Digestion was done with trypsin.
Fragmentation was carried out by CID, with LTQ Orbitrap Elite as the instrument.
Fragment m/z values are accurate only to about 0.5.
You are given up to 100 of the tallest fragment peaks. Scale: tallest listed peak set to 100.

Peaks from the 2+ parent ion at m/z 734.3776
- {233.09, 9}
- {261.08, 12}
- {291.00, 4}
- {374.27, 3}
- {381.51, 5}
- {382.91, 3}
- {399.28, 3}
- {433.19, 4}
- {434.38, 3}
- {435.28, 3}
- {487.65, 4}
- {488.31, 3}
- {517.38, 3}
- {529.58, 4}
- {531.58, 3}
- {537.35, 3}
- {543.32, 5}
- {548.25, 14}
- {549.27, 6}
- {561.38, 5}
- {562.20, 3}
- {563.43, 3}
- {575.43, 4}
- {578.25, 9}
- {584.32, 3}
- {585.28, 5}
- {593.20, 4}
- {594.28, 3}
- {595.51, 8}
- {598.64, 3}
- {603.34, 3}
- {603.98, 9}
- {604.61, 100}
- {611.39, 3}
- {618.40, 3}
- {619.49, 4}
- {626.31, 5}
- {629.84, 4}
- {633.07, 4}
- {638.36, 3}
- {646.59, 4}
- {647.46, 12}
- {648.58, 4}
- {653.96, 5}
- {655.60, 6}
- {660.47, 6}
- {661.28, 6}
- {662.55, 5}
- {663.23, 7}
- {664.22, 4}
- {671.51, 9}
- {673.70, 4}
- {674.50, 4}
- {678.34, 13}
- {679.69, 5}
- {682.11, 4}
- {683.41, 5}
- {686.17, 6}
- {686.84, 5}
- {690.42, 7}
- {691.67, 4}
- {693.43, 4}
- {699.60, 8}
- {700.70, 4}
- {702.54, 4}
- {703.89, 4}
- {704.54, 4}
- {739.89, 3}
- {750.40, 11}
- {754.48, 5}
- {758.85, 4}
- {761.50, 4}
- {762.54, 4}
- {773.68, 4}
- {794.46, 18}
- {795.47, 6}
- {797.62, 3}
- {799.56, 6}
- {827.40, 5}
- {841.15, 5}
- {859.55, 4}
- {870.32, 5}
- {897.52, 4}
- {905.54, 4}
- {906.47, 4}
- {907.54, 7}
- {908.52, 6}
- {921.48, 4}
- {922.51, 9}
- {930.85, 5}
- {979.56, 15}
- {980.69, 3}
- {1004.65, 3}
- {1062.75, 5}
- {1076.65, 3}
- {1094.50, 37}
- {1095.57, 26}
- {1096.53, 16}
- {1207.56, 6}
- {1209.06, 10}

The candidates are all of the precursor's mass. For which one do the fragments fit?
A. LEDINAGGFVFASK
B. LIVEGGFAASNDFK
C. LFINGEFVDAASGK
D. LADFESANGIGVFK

Pick C, LFINGEFVDAASGK.

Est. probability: 99%
Ion assignments:
433.19 y5+
548.25 y6+
647.46 y7+
794.46 y8+
1094.50 y11+
1207.56 y12+
604.61 y12++
261.08 b2+
374.27 b3+
488.31 b4+
595.51 y12-H2O++
233.09 a2+
517.38 a5+
549.27 y6+ 13C
648.58 y7+ 13C
795.47 y8+ 13C
1095.57 y11+ 13C